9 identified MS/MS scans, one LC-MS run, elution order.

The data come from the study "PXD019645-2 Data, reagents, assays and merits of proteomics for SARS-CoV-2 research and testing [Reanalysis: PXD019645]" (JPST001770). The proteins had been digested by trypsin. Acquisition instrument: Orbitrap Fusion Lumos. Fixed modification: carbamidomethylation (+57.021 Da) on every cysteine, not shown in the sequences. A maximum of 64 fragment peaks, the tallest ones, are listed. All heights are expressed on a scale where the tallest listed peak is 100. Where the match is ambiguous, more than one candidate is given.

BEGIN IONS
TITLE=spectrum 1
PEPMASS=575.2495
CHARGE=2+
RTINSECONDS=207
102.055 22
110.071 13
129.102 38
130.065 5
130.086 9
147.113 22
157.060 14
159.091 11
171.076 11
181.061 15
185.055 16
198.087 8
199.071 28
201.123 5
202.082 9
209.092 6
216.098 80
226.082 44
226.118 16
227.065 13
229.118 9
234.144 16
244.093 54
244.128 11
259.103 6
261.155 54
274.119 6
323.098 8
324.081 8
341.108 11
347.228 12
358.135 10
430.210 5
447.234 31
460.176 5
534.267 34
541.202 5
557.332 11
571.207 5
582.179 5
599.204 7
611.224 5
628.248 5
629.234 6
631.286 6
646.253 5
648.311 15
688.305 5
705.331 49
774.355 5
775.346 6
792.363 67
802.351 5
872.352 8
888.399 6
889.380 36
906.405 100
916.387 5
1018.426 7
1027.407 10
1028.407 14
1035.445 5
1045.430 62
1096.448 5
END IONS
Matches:
  NENSGNSWNK: confident, 99%
Annotation:
immonium E: 102.055
y(1)-H2O+: 129.102
y(1)-NH3+: 130.086
y(1)+: 147.113
immonium W: 159.091
internal NS: 202.082
a(2)+: 216.098
b(2)-H2O+: 226.082
b(2)-NH3+: 227.065
b(2)+: 244.093
y(2)-NH3+: 244.128
internal NSG: 259.103
y(2)+: 261.155
internal SW: 274.119
b(3)-NH3+: 341.108
b(3)+: 358.135
y(3)-NH3+: 430.210
y(3)+: 447.234
y(4)+: 534.267
b(6)-NH3+: 599.204
y(5)-NH3+: 631.286
y(5)+: 648.311
y(6)-NH3+: 688.305
y(6)+: 705.331
y(7)-H2O+: 774.355
y(7)+: 792.363
y(8)-H2O+: 888.399
y(8)-NH3+: 889.380
y(8)+: 906.405
y(9)-NH3+: 1018.426
y(9)+: 1035.445

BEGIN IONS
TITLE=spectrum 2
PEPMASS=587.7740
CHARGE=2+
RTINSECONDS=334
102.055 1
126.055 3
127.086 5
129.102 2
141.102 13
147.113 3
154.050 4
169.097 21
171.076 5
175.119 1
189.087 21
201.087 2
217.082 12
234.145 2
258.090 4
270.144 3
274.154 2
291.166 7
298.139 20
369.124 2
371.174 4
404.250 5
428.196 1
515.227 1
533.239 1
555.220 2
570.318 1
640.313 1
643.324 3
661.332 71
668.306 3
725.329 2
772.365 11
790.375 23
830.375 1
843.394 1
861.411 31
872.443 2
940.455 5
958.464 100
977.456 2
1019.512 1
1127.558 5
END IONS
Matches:
  SEPAEPCIGSK: confident, 99%
Annotation:
immonium E: 102.055
y(1)-H2O+: 129.102
internal PA-CO: 141.102
y(1)+: 147.113
internal PA: 169.097
a(2)+: 189.087
internal AE: 201.087
b(2)+: 217.082
y(2)+: 234.145
internal PC: 258.090
y(3)+: 291.166
internal EPA: 298.139
internal PCI: 371.174
y(4)+: 404.250
internal PCIG: 428.196
internal PCIGS: 515.227
internal PAEPC: 555.220
y(6)-H2O+: 643.324
y(6)+: 661.332
internal PAEPCI: 668.306
y(7)-H2O+: 772.365
y(7)+: 790.375
y(8)-H2O+: 843.394
y(8)+: 861.411
y(9)-H2O+: 940.455
y(9)+: 958.464

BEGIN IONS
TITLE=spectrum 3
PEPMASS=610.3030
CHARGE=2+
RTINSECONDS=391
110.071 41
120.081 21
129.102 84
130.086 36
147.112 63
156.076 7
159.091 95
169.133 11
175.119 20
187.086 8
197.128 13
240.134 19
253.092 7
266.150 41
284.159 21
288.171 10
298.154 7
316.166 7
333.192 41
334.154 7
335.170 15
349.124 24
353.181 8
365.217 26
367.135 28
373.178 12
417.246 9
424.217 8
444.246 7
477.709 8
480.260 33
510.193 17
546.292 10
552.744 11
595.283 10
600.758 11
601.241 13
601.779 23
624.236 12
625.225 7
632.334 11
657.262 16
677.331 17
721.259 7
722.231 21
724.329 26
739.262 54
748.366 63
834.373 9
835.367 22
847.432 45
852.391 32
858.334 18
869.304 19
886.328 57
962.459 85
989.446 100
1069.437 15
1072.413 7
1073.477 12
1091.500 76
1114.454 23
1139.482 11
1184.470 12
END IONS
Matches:
  KEDVAMELER: confident, 99%
Annotation:
y(1)+: 175.119
b(2)-H2O+: 240.134
y(3)+: 417.246
y(7)++: 424.217
y(4)+: 546.292
y(5)+: 677.331
y(6)+: 748.366
y(7)+: 847.432
y(8)+: 962.459
y(9)+: 1091.500

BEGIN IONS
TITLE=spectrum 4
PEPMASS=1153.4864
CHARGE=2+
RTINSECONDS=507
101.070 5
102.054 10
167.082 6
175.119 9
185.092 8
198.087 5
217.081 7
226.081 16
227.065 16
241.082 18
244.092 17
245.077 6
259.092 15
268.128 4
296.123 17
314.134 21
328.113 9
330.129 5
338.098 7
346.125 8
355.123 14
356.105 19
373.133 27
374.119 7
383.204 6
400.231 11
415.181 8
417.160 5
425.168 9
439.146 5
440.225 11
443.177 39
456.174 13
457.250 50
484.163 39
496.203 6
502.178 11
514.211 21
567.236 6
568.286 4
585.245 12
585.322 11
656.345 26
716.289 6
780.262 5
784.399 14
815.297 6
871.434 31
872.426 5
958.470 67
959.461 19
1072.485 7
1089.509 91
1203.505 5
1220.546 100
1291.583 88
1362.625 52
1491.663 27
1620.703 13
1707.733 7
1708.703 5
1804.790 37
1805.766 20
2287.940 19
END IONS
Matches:
  QDEEPSEEAAMMSSQAQGPQR: confident, 99%
Annotation:
a(1)+: 101.070
immonium E: 102.054
internal PS-H2O: 167.082
y(1)+: 175.119
internal PS: 185.092
internal SE: 217.081
b(2)-H2O+: 226.081
b(2)-NH3+: 227.065
internal EE-H2O: 241.082
b(2)+: 244.092
internal DE: 245.077
internal EE: 259.092
internal EPS-H2O: 296.123
internal EPS: 314.134
internal SEE-H2O: 328.113
internal EEA: 330.129
internal SEE: 346.125
b(3)-H2O+: 355.123
b(3)-NH3+: 356.105
b(3)+: 373.133
internal DEE: 374.119
y(3)-NH3+: 383.204
y(3)+: 400.231
internal SEEA: 417.160
y(4)-NH3+: 440.225
internal EEPS: 443.177
y(4)+: 457.250
b(4)-H2O+: 484.163
b(4)+: 502.178
internal PSEEA: 514.211
y(5)-NH3+: 568.286
y(6)+: 656.345
y(7)+: 784.399
b(7)+: 815.297
y(8)+: 871.434
y(9)+: 958.470
y(10)-NH3+: 1072.485
y(10)+: 1089.509
y(11)+: 1220.546
y(12)+: 1291.583
y(13)+: 1362.625
y(14)+: 1491.663
y(15)+: 1620.703
y(16)+: 1707.733
y(17)+: 1804.790

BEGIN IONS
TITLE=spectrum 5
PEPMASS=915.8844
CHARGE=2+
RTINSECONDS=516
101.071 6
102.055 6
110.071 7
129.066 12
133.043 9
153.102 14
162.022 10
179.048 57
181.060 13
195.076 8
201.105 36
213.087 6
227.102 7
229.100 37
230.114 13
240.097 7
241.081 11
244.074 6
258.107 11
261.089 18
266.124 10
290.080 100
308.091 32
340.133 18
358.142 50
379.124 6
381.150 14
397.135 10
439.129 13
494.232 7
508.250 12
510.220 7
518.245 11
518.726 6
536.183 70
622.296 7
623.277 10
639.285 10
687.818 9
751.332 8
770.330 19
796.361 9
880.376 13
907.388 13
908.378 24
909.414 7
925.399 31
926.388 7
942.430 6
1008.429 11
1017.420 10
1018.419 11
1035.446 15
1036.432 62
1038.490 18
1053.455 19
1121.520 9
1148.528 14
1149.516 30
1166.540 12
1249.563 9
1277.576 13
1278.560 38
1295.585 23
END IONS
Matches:
  QESSLQDHQIEPMEC: confident, 99%
Annotation:
a(1)+: 101.071
immonium E: 102.055
immonium H: 110.071
immonium C(cam): 133.043
y(1)+: 179.048
internal PM-CO: 201.105
internal EP: 227.102
internal PM: 229.100
a(2)+: 230.114
b(2)-H2O+: 240.097
b(2)-NH3+: 241.081
b(2)+: 258.107
internal ME: 261.089
internal HQ: 266.124
y(2)-H2O+: 290.080
y(2)+: 308.091
internal EPM-H2O: 340.133
internal EPM: 358.142
internal QDH: 381.150
y(3)+: 439.129
internal LQDH: 494.232
internal HQIE: 508.250
y(4)+: 536.183
b(11)-H2O++: 639.285
b(12)-H2O++: 687.818
b(7)-H2O+: 770.330
b(8)-NH3+: 908.378
b(8)+: 925.399
b(9)-H2O+: 1035.446
b(9)-NH3+: 1036.432
b(9)+: 1053.455
b(10)-H2O+: 1148.528
b(10)-NH3+: 1149.516
b(10)+: 1166.540
b(11)-H2O+: 1277.576
b(11)-NH3+: 1278.560
b(11)+: 1295.585

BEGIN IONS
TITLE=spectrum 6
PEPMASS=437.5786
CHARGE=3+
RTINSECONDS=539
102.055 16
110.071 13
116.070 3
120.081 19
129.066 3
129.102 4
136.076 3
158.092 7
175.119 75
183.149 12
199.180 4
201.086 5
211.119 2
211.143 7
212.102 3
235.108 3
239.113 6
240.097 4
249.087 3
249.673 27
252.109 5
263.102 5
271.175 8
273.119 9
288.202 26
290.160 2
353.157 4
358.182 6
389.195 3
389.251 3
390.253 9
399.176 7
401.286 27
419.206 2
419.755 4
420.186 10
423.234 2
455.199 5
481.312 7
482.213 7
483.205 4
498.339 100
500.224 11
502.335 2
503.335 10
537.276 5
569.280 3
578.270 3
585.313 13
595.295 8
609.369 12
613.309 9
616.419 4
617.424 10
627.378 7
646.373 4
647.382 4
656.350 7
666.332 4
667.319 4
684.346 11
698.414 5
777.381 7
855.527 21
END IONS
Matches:
  FNHTLAEPILR: confident, 99%
Annotation:
immonium E: 102.055
immonium H: 110.071
immonium F: 120.081
y(1)-NH3+: 158.092
y(1)+: 175.119
internal PI-CO: 183.149
internal AE: 201.086
internal HT-CO: 211.119
internal PI: 211.143
internal HT: 239.113
y(4)++: 249.673
internal NH: 252.109
y(2)-NH3+: 271.175
y(2)+: 288.202
internal NHT: 353.157
b(3)+: 399.176
y(3)+: 401.286
internal HTLA: 423.234
y(4)-NH3+: 481.312
b(4)-H2O+: 482.213
y(4)+: 498.339
b(4)+: 500.224
a(5)+: 585.313
b(5)-H2O+: 595.295
y(5)-H2O+: 609.369
b(5)+: 613.309
y(5)+: 627.378
a(6)+: 656.350
b(6)-H2O+: 666.332
b(6)-NH3+: 667.319
b(6)+: 684.346
y(6)+: 698.414

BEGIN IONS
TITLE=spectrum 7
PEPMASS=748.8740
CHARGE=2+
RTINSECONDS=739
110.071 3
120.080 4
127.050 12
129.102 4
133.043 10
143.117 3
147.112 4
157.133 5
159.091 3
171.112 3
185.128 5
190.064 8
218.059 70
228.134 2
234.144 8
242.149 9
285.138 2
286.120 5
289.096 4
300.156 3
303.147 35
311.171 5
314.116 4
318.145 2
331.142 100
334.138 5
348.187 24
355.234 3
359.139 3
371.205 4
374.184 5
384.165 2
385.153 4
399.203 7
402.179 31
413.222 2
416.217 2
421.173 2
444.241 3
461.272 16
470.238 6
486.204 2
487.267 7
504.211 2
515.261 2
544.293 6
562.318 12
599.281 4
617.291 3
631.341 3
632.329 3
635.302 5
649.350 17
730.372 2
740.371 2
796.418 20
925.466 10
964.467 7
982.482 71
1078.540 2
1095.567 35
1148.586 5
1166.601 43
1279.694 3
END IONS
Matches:
  CGIALGEFSTLNSK: confident, 99%
Annotation:
immonium F: 120.080
y(1)-H2O+: 129.102
a(1)+: 133.043
internal GI-CO: 143.117
y(1)+: 147.112
internal IA-CO: 157.133
internal GI: 171.112
internal IA: 185.128
a(2)+: 190.064
b(2)+: 218.059
internal LN: 228.134
y(2)+: 234.144
internal GIA: 242.149
internal LGE: 300.156
a(3)+: 303.147
b(3)+: 331.142
internal GEF: 334.138
y(3)+: 348.187
internal GIAL: 355.234
a(4)+: 374.184
b(4)-H2O+: 384.165
b(4)+: 402.179
internal GEFS: 421.173
y(4)-NH3+: 444.241
y(4)+: 461.272
a(5)+: 487.267
b(5)+: 515.261
y(5)+: 562.318
y(6)-H2O+: 631.341
y(6)-NH3+: 632.329
y(6)+: 649.350
y(7)+: 796.418
y(8)+: 925.466
y(9)-H2O+: 964.467
y(9)+: 982.482
y(10)-NH3+: 1078.540
y(10)+: 1095.567
y(11)-H2O+: 1148.586
y(11)+: 1166.601
y(12)+: 1279.694

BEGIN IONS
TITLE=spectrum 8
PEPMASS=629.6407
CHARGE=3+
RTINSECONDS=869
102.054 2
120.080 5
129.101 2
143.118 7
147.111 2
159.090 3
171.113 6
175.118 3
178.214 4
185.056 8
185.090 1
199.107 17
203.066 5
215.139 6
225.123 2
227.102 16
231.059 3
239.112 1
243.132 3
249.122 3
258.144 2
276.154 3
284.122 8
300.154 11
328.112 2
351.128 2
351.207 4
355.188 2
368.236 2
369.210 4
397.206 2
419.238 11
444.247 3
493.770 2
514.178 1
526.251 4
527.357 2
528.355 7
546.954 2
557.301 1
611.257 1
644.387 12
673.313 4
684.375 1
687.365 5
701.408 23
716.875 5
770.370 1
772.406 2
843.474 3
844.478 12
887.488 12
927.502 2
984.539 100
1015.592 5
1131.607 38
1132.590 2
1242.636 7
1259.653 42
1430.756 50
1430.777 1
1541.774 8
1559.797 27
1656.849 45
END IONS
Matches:
  DDPEGLEFPWGPKPFR: confident, 99%
Annotation:
immonium E: 102.054
immonium F: 120.080
internal GL-CO: 143.118
immonium W: 159.090
internal GL: 171.113
y(1)+: 175.118
internal PE-CO: 199.107
a(2)+: 203.066
internal LE-CO: 215.139
internal LE-H2O: 225.123
internal PE: 227.102
b(2)+: 231.059
internal LE: 243.132
internal PEG: 284.122
internal EGL: 300.154
b(3)+: 328.112
y(6)++: 351.207
internal PEGL: 397.206
y(3)+: 419.238
y(7)++: 444.247
b(5)+: 514.178
internal PEGLE: 526.251
y(5)+: 644.387
internal PEGLEF: 673.313
y(6)-NH3+: 684.375
y(11)++: 687.365
y(6)+: 701.408
y(7)+: 887.488
y(8)+: 984.539
y(9)+: 1131.607
y(10)-H2O+: 1242.636
y(12)+: 1430.756
y(13)-H2O+: 1541.774
y(13)+: 1559.797
y(14)+: 1656.849

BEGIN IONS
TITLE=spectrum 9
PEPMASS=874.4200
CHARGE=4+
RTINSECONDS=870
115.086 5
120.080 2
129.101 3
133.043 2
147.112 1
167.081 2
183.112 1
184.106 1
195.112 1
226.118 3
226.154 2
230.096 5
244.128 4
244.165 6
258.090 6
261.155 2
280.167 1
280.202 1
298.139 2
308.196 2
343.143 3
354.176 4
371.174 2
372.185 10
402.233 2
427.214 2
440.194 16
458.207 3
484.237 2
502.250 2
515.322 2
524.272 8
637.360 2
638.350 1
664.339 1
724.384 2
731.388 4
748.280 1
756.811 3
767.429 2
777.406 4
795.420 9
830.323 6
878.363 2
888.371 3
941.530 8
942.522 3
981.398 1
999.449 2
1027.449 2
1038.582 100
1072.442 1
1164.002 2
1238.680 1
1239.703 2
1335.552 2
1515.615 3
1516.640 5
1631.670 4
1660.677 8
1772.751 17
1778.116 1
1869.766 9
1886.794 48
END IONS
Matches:
  DKQPGETNEHSECFLNPCLSLPPITDLSAPK: confident, 99%
Annotation:
immonium F: 120.080
y(1)-H2O+: 129.101
immonium C(cam): 133.043
y(1)+: 147.112
internal PP: 195.112
b(2)-H2O+: 226.118
y(2)-H2O+: 226.154
internal PC-CO: 230.096
b(2)+: 244.128
y(2)+: 244.165
internal PC: 258.090
internal LPP: 308.196
b(3)-H2O+: 354.176
internal PCL: 371.174
b(3)+: 372.185
y(4)+: 402.233
internal PCLS: 458.207
y(5)+: 515.322
internal PPITD: 524.272
y(7)+: 731.388
b(13)-NH3++: 748.280
b(13)++: 756.811
b(15)-NH3++: 878.363
y(9)+: 941.530
b(9)+: 999.449
y(10)+: 1038.582
b(18)++: 1072.442
y(12)+: 1238.680
b(12)-NH3+: 1335.552
b(15)+: 1772.751
b(16)-NH3+: 1869.766
b(16)+: 1886.794